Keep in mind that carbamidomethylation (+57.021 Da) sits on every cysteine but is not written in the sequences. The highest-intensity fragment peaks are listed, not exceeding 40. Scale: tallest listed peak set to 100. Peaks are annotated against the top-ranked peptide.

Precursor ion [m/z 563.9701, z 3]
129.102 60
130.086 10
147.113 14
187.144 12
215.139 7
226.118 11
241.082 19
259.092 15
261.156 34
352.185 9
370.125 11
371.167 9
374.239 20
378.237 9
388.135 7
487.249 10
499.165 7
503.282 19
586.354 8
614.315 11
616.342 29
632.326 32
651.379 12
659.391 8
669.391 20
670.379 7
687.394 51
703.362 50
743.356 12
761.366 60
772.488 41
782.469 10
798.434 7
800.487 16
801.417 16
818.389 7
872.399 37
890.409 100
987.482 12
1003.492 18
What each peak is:
m/z 129.10: y1-H2O
m/z 130.09: y1-NH3
m/z 147.11: y1
m/z 187.14: internal-TI-CO
m/z 215.14: internal-TI
m/z 241.08: internal-EE-H2O
m/z 259.09: internal-EE
m/z 261.16: y2
m/z 370.13: internal-EEE-H2O
m/z 374.24: y3
m/z 388.14: internal-EEE
m/z 503.28: y4
m/z 586.35: b5
m/z 614.32: y5-H2O
m/z 632.33: y5
m/z 669.39: b6-H2O
m/z 670.38: b6-NH3
m/z 743.36: y6-H2O
m/z 761.37: y6
m/z 772.49: a7
m/z 782.47: b7-H2O
m/z 800.49: b7
m/z 872.40: y7-H2O
m/z 890.41: y7
m/z 1003.49: y8
Proposed peptide: KVKETTIEEEELNK, 99%
PTMs: none
Molecular formula: C72H124N18O28
Calculated monoisotopic mass: 1688.8832 Da
Bond coverage: 9 of 13
From protein: Histidine kinase/HSP90-like ATPase domain-containing protein (SMACR_04445, A0A8S8ZWW4)
Organism: Sordaria macrospora
Neutral mass: 1688.888 Da
Order taken from the database: K1-T5
Likely interfering peptide: RLSTSAANADPAATTDK/3 at m/z 563.95, with b6 616.34, y7 703.36, b8 801.42, y8 818.39, b10 987.48

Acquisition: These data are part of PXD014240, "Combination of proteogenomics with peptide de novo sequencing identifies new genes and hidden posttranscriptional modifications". This one is from Sordaria macrospora. The sample: strain: R19027 (wild type); genotype: wild type; genome: PRJNA391581; material: mycelium; time: 7 days; medium: BMM liquid medium; method: trypsin digestion, pH 8. Proteolysis was carried out with trypsin.